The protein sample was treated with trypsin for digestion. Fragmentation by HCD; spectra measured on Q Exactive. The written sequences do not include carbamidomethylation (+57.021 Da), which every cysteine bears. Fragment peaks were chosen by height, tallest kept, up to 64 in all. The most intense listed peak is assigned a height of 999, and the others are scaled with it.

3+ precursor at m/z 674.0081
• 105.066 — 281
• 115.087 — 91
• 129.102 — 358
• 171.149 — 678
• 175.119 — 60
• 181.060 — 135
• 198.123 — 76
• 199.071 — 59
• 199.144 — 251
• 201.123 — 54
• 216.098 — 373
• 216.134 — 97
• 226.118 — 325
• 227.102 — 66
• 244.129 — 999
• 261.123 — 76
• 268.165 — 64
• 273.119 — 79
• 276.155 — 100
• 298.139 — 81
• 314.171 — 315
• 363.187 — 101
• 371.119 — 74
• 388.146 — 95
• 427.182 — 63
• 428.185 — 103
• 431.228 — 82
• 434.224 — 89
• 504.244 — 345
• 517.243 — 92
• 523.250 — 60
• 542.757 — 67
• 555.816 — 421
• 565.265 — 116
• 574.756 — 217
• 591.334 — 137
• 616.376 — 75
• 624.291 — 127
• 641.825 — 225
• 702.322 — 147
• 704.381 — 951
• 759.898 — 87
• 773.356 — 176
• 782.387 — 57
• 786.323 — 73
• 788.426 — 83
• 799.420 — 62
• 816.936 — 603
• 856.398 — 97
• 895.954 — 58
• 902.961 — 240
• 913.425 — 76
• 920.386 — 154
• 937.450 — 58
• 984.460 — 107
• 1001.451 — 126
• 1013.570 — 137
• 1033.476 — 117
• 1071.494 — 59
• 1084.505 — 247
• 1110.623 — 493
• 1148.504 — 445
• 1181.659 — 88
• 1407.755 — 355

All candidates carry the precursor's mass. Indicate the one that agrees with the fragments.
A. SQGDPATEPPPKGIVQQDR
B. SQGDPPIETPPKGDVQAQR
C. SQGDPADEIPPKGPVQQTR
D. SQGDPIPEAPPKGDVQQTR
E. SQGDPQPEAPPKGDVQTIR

E, which is SQGDPQPEAPPKGDVQTIR. Matches among the b and y ions: 7 for A, 6 for B, 6 for C, 6 for D and 15 for E.

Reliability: high, 99%
Annotation: y1 (175.119); b2-17 (199.071); b2 (216.098); b3 (273.119); internal PEA (298.139); b4-17 (371.119); b4 (388.146); internal PQPEA (523.250); y10^2+ (555.816); y11^2+ (591.334); y5 (616.376); y13^2+ (704.381); y14-17^2+ (759.898); y7 (788.426); y15^2+ (816.936); y17^2+ (902.961); y9 (1013.570); y10 (1110.623); y11 (1181.659); y13 (1407.755)
Probable co-eluting peptide: VVDLM(ox)AHMASKE, 2+, precursor 673.82. Ions: b2 (199.144); y2 (276.155); b3 (314.171); y3 (363.187); y4 (434.224); y5 (565.265); y6 (702.322); y7 (773.356); b7 (782.387); b8 (913.425); b9 (984.460); y9 (1033.476); b10 (1071.494); y10 (1148.504)